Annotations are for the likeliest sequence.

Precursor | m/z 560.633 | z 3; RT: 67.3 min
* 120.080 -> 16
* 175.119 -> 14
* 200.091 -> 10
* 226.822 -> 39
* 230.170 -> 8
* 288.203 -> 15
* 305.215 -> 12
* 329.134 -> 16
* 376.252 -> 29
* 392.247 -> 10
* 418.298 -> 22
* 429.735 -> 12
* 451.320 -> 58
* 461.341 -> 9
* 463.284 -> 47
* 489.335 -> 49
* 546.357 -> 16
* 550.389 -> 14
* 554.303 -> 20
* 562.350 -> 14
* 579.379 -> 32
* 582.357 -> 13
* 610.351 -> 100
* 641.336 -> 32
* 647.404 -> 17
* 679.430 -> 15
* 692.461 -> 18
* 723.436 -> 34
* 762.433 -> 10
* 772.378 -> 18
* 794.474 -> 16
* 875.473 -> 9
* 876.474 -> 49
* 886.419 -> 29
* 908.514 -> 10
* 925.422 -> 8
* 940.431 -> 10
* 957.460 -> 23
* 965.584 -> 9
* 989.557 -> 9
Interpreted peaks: 175.119 = y1 +R | 288.203 = y2 +I | 554.303 = y4 +HE | 641.336 = y5 +S | 772.378 = y6 +M | 886.419 = y7 +N | 957.460 = y8 +A | 392.247 = b1 +(+304.21)-S | 463.284 = b2 +A | 610.351 = b3 +F | 723.436 = b4 +L | 794.474 = b5 +A | 908.514 = b6 +N | 940.431 = y8-NH3 | 582.357 = a3 | 120.080 = immonium F | 305.215 = whole tag
Best candidate: (+304.21)-SAFLANMSHEIR
Certainty: almost certain, 99%
Mods: a TMTpro tag on the N-terminus; Calculated monoisotopic mass: 1678.8786 Da; Intensity explained: 47%; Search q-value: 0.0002; Species: Bdellovibrio bacteriovorus

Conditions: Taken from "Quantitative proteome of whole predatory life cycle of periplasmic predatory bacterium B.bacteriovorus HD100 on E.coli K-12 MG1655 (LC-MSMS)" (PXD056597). Origin (species): Bdellovibrio bacteriovorus HD100. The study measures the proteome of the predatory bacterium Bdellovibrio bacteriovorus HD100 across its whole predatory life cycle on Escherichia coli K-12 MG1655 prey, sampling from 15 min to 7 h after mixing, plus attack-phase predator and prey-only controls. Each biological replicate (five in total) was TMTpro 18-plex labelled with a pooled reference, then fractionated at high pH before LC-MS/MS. Experimental condition: strain: HD100 and K-12 MG1655; material: cell pellet; genotype: wild type; medium: Ca/HEPES buffer. The protease here was trypsin. For these measurements the instrument was Orbitrap Fusion Lumos.